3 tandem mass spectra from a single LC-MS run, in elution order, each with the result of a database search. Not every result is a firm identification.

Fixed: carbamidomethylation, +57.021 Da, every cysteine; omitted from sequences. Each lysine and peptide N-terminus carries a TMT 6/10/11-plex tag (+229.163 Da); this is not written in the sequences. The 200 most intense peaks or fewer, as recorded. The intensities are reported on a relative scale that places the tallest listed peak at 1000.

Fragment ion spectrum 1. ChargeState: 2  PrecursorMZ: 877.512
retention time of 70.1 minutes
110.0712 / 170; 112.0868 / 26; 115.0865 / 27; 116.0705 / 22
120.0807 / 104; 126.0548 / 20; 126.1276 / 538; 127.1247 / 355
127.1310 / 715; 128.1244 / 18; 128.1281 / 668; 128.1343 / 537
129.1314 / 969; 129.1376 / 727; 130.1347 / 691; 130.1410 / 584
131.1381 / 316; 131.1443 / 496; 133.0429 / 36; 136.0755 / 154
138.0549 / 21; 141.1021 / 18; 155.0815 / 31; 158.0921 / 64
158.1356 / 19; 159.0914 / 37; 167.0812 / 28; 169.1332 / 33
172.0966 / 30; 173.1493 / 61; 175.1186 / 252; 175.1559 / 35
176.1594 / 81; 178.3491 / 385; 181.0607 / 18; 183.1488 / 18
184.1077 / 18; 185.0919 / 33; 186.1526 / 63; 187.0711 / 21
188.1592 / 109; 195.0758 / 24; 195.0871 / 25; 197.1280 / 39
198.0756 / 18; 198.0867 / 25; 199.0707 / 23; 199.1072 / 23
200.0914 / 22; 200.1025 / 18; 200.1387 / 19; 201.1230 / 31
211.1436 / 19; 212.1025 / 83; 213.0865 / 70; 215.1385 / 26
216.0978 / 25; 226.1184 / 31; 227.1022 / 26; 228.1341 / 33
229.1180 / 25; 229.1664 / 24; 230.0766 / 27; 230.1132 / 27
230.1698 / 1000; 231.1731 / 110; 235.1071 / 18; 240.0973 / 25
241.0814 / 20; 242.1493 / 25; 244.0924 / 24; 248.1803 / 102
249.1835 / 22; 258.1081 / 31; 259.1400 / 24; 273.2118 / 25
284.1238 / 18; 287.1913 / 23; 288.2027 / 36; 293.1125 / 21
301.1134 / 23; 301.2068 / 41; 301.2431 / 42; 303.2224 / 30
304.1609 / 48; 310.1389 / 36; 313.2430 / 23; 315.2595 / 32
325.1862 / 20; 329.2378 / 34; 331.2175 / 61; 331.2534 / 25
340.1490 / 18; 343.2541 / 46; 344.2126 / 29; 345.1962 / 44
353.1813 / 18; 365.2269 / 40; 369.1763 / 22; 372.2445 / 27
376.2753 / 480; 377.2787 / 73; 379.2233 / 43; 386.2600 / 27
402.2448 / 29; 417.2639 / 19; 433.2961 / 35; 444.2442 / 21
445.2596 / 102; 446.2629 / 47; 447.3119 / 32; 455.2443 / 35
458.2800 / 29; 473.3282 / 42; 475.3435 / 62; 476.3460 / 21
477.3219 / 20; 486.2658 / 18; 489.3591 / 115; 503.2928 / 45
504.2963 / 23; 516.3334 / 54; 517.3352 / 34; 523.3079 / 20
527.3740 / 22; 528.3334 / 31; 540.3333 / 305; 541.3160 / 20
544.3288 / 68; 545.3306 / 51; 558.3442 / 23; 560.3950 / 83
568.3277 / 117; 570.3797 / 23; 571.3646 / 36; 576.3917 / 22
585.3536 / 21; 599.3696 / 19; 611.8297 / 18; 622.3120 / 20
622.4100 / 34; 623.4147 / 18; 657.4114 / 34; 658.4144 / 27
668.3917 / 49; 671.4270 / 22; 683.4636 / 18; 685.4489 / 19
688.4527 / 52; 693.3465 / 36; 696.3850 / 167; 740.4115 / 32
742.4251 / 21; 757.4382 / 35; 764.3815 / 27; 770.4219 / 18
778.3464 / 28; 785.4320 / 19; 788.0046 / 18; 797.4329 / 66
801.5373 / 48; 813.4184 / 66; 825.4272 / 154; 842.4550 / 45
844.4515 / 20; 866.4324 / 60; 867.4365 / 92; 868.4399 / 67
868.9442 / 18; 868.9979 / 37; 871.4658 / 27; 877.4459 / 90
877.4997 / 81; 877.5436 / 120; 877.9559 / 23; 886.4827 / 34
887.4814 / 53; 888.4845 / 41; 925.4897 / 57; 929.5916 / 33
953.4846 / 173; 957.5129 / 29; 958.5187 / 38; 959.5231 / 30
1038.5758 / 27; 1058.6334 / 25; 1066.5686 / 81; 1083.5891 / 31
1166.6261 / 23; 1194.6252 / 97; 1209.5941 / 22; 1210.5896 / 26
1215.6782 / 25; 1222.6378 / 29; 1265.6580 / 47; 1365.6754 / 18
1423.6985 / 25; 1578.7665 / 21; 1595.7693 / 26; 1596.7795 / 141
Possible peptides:
* D[-18.0106]QLQEQLQALK (confidence 35%)
Marked peaks:
ion	m/z
cleaved tag	230.1698
tag reporter	129.1314
tag reporter	129.1376
tag reporter	127.1310
tag reporter	130.1347
tag reporter	128.1281
tag reporter	130.1410
tag reporter	126.1276
tag reporter	128.1343
tag reporter	131.1443
y(1)	376.2753
tag reporter	127.1247
tag reporter	131.1381
a(3)	540.3333
b(6)	953.4846
b(4)	696.3850
b(5)	825.4272
b(3)	568.3277
y(2)	489.3591
cleaved tag isotope	231.1731
b(8)	1194.6252
y(3)	560.3950
b(7)	1066.5686
y(1) isotope	377.2787
a(5)	797.4329
a(6)	925.4897
y(4)	688.4527
a(4)	668.3917
y(5)	801.5373
b(9)	1265.6580
precursor-NH3++	868.9979
b(2)	455.2443
y(6)	929.5916
a(7)	1038.5758
y(7)	1058.6334
a(8)	1166.6261
y(4)-NH3	671.4270
tag reporter	128.1244

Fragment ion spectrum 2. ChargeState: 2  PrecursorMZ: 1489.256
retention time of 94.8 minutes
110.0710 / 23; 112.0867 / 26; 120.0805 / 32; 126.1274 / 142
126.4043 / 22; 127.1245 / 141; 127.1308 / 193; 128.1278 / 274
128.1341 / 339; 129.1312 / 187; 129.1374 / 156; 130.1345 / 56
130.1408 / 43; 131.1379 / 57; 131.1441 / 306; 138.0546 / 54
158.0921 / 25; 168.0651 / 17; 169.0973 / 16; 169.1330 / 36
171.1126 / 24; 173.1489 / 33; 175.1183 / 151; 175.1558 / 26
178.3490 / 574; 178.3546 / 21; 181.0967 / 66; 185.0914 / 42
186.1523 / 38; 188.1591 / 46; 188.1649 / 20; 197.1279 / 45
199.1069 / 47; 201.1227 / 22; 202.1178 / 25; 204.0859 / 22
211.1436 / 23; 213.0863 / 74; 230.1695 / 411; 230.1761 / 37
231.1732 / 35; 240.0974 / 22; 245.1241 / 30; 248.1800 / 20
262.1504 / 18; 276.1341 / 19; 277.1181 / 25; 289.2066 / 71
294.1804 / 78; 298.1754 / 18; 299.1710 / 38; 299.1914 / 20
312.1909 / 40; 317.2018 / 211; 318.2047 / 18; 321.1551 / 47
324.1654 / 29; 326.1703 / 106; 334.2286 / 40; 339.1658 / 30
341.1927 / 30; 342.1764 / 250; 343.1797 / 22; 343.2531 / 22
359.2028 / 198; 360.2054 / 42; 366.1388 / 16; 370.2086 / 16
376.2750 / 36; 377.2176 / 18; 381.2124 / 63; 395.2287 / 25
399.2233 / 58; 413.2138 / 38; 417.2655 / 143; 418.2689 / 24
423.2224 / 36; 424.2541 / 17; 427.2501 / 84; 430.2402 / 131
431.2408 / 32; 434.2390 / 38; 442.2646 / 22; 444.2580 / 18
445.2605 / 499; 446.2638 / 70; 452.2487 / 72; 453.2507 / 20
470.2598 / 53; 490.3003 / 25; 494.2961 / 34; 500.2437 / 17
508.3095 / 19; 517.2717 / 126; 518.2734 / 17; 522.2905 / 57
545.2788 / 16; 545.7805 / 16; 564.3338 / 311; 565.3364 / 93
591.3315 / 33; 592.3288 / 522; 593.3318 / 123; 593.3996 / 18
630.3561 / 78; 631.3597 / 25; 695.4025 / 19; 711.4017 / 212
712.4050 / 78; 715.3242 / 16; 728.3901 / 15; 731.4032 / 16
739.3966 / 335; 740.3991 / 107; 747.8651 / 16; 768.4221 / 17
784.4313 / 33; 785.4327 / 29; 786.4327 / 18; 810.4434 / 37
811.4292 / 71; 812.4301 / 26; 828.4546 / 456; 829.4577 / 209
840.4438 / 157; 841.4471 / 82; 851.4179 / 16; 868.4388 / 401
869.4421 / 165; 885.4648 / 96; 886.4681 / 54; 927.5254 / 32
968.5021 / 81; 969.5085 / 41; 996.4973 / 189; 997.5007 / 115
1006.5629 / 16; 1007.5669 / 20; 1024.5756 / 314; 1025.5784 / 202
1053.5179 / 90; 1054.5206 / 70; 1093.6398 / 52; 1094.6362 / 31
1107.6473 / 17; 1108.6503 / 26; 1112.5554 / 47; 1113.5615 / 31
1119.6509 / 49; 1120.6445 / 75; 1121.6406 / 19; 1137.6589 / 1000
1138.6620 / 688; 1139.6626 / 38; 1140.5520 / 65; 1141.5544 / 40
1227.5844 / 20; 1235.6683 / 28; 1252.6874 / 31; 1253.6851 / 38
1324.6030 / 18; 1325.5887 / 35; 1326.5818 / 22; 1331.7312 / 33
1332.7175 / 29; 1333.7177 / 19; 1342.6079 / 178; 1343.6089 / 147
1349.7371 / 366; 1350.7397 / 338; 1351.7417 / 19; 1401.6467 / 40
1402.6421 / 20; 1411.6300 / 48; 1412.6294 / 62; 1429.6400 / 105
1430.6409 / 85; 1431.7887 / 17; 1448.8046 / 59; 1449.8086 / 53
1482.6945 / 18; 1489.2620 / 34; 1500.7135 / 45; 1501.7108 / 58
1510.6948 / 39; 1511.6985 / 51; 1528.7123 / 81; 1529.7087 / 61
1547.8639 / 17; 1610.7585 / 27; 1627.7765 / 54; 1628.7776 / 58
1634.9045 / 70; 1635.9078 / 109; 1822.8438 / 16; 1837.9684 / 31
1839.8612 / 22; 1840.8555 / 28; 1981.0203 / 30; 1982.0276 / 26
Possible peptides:
* SQFFEQGSSDSVVPDLPVPTISAPSR selected as M+1 (confidence 99%)
PTMs: only the fixed ones; Monoisotopic mass: 2975.5079 Da; Cleavages seen: 25 of 25; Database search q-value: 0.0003
Marked peaks:
ion	m/z
y(11)	1137.6589
y(11) isotope	1138.6620
b(3)	592.3288
b(2)	445.2605
y(8)	828.4546
cleaved tag	230.1695
b(5)	868.4388
y(13)	1349.7371
tag reporter	128.1341
y(13) isotope	1350.7397
b(4)	739.3966
y(10)	1024.5756
a(3)	564.3338
tag reporter	131.1441
tag reporter	128.1278
y(3)-NH3	342.1764
a(4)	711.4017
b(1)	317.2018
y(8) isotope	829.4577
y(10) isotope	1025.5784
y(3)	359.2028
tag reporter	127.1308
b(6)	996.4973
tag reporter	129.1312
b(10)	1342.6079
b(5) isotope	869.4421
a(5)	840.4438
tag reporter	129.1374
y(1)	175.1183
b(10) isotope	1343.6089
a(2)	417.2655
tag reporter	126.1274
tag reporter	127.1245
y(4)	430.2402
y(5)	517.2717
b(3) isotope	593.3318
b(6) isotope	997.5007
y(16) isotope	1635.9078
b(4) isotope	740.3991
int PDL	326.1703
b(11)	1429.6400
a(3) isotope	565.3364
b(7)	1053.5179
b(11) isotope	1430.6409
b(2)-H2O	427.2501
a(5) isotope	841.4471
b(12)	1528.7123
a(6)	968.5021
y(6)	630.3561
int PVP	294.1804
a(4) isotope	712.4050
y(11)-H2O isotope	1120.6445
int PD	213.0863
a(1)	289.2066
y(8)-NH3	811.4292
y(16)	1634.9045
b(7) isotope	1054.5206
b(2) isotope	446.2638
int PT-H2O	181.0967
b(8)	1140.5520
b(11)-H2O isotope	1412.6294
b(12) isotope	1529.7087
y(14)	1448.8046
b(13) isotope	1628.7776
int PTIS	399.2233
a(12) isotope	1501.7108
tag reporter	131.1379
int PDLPV	522.2905
tag reporter	130.1345
b(13)	1627.7765
int PTISA	470.2598
y(14) isotope	1449.8086
b(12)-H2O isotope	1511.6985
y(11)-H2O	1119.6509
b(11)-H2O	1411.6300
int PT	199.1069
a(8)	1112.5554
int VP	197.1279
a(12)	1500.7135
tag reporter	130.1408
y(3) isotope	360.2054
int PS	185.0914
a(6) isotope	969.5085
a(11)	1401.6467
int PTI	312.1909
b(8) isotope	1141.5544
b(12)-H2O	1510.6948
y(4)-NH3	413.2138
y(11) 2nd isotope	1139.6626
y(12) isotope	1253.6851
y(8)-H2O	810.4434
int VP-CO	169.1330
int PDLP	423.2224
b(10)-NH3	1325.5887
cleaved tag isotope	231.1732
y(13)-H2O	1331.7312
y(4) isotope	431.2408
y(9)	927.5254
imm(F)	120.0805
a(8) isotope	1113.5615
y(12)	1252.6874
y(20)	1981.0203
y(2)-NH3	245.1241
y(3)-H2O	341.1927
y(13)-NH3	1332.7175
b(15) isotope	1840.8555
y(12)-NH3	1235.6683
b(13)-NH3	1610.7585
y(20) isotope	1982.0276
y(8)-NH3 isotope	812.4301
imm(R-NH3)	112.0867
int FE	277.1181
y(6) isotope	631.3597
y(1)-NH3	158.0921
int PVPT	395.2287
int PT-CO	171.1126
a(2) isotope	418.2689
int LP	211.1436
int IS	201.1227
b(10)-NH3 isotope	1326.5818
b(15)	1839.8612
y(3)-NH3 isotope	343.1797
b(9)	1227.5844
y(10)-H2O isotope	1007.5669
a(11) isotope	1402.6421
int PVPTI	508.3095
int QF	276.1341
y(13) 2nd isotope	1351.7417
y(13)-NH3 isotope	1333.7177
y(11)-H2O 2nd isotope	1121.6406
b(1) isotope	318.2047
int VPT	298.1754
y(2)	262.1504
b(10)-H2O	1324.6030
y(5) isotope	518.2734
y(15)	1547.8639
y(5)-NH3	500.2437
y(14)-NH3	1431.7887
int AP	169.0973
y(7)	731.4032
y(10)-H2O	1006.5629
b(5)-NH3	851.4179
b(15)-NH3	1822.8438

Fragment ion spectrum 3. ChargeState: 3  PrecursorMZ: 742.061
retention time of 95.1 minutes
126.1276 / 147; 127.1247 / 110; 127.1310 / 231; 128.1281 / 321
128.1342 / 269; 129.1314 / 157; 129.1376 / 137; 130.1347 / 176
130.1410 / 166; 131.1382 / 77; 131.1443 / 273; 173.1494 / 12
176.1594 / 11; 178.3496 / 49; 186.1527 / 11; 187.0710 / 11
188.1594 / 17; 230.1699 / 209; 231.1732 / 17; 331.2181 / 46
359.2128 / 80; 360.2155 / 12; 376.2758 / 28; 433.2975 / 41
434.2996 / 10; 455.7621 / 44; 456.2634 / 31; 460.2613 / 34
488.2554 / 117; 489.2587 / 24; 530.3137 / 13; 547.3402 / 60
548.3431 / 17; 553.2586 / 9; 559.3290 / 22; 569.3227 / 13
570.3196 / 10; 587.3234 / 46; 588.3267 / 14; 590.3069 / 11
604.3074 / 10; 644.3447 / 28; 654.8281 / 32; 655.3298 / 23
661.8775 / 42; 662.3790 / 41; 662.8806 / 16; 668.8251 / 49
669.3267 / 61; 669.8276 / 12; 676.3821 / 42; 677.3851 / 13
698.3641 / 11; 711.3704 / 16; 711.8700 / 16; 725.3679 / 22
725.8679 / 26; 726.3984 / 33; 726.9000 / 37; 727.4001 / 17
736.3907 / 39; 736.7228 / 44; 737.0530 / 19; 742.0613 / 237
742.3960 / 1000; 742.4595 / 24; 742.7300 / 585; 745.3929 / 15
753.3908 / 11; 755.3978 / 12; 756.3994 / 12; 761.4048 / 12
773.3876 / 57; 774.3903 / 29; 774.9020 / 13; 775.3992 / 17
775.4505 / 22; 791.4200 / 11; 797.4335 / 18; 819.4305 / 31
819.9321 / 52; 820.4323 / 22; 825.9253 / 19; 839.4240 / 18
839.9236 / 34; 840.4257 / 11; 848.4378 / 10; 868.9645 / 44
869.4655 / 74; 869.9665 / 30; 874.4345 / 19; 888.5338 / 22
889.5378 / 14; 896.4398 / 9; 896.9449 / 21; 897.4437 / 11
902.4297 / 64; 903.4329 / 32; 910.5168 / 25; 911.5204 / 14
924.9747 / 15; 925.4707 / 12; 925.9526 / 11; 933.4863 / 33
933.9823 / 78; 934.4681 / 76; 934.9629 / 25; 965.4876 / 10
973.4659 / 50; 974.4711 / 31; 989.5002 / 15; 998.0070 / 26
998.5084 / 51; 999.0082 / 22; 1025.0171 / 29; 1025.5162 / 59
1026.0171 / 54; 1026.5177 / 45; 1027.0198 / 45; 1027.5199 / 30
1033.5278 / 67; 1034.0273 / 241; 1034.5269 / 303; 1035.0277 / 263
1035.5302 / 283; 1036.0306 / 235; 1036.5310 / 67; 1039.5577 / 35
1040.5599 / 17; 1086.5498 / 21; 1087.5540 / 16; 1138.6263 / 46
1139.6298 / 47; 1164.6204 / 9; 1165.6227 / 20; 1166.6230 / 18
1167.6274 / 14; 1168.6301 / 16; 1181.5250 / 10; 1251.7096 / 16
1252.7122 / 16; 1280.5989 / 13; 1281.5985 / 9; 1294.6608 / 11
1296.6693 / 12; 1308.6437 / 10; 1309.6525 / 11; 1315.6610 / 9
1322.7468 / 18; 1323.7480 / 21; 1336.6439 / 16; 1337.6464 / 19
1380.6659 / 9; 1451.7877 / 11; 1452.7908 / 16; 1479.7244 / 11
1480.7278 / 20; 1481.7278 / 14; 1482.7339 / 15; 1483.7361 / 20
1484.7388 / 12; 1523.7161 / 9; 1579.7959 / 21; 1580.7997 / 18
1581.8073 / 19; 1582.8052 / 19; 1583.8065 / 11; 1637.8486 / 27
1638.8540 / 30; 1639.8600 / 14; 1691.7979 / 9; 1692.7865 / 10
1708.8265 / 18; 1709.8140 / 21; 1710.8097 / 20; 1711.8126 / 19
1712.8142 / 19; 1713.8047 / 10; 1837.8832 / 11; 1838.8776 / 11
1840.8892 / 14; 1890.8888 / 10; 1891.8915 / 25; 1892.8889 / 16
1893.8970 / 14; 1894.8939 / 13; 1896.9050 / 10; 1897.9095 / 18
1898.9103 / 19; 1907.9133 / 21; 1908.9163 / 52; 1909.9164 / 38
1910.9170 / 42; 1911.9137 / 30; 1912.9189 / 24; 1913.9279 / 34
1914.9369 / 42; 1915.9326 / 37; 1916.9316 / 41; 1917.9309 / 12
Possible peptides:
* EEVGEEAIVELVENGK + a sodium ion in place of a proton (+21.982 Da) (site open) (confidence 90%)
Marked peaks:
ion	m/z
tag reporter	128.1281
tag reporter	131.1443
tag reporter	128.1342
precursor+++	742.0613
tag reporter	127.1310
cleaved tag	230.1699
tag reporter	130.1347
tag reporter	130.1410
tag reporter	129.1314
tag reporter	126.1276
tag reporter	129.1376
b(2)	488.2554
tag reporter	127.1247
b(1)	359.2128
tag reporter	131.1382
y(14)++ isotope	869.4655
b(6)	902.4297
y(3)	547.3402
b(5)	773.3876
y(13)++ isotope	819.9321
b(7)	973.4659
y(8) isotope	1139.6298
b(3)	587.3234
y(8)	1138.6263
a(1)	331.2181
precursor-NH3+++ isotope	736.7228
y(14)++	868.9645
y(10)++	661.8775
y(4)	676.3821
y(10)++ isotope	662.3790
y(2)	433.2975
precursor-NH3+++	736.3907
y(11)++ isotope	726.9000
y(7)	1039.5577
a(2)	460.2613
y(11)++	726.3984
y(15)++	933.4863
b(6) isotope	903.4329
b(7) isotope	974.4711
y(13)++	819.4305
y(14)++ 2nd isotope	869.9665
y(13) isotope	1638.8540
b(5) isotope	774.3903
y(1)	376.2758
b(4)	644.3447
y(13)	1637.8486
b(2) isotope	489.2587
y(5)	775.4505
y(13)++ 2nd isotope	820.4323
y(6)	888.5338
a(3)	559.3290
y(10) isotope	1323.7480
b(8)	1086.5498
precursor-NH3+++ 2nd isotope	737.0530
a(6)	874.4345
b(10) isotope	1337.6464
y(10)	1322.7468
y(11)++ 2nd isotope	727.4001
b(5) 2nd isotope	775.3992
cleaved tag isotope	231.1732
y(3) isotope	548.3431
y(7) isotope	1040.5599
y(10)++ 2nd isotope	662.8806
y(9)	1251.7096
b(10)	1336.6439
y(11) isotope	1452.7908
y(9) isotope	1252.7122
b(8) isotope	1087.5540
a(5)	745.3929
y(15)-NH3++	924.9747
b(3) isotope	588.3267
y(13) 2nd isotope	1639.8600
y(6) isotope	889.5378
y(4) isotope	677.3851
y(3)-NH3	530.3137
y(15)-NH3++ isotope	925.4707
b(1) isotope	360.2155
a(10) isotope	1309.6525
y(11)	1451.7877
a(10)	1308.6437
y(2) isotope	434.2996

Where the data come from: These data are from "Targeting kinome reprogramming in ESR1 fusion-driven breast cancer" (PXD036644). Organisms in this study: Homo sapiens and Mus musculus. The study profiles proteome, phosphoproteome and enriched kinome of estrogen receptor-positive breast cancer patient-derived xenograft tumors, including ESR1 fusion-driven models, to find kinase reprogramming that could be targeted. Tumors were compared in multiplexed TMT experiments with deep fractionation and by targeted kinobead assays. Sample details: material: patient-derived xenograft tumor; clinical group: ER-positive breast cancer; fraction: 05. Protein digestion was performed with trypsin. Acquired on LTQ Orbitrap with HCD.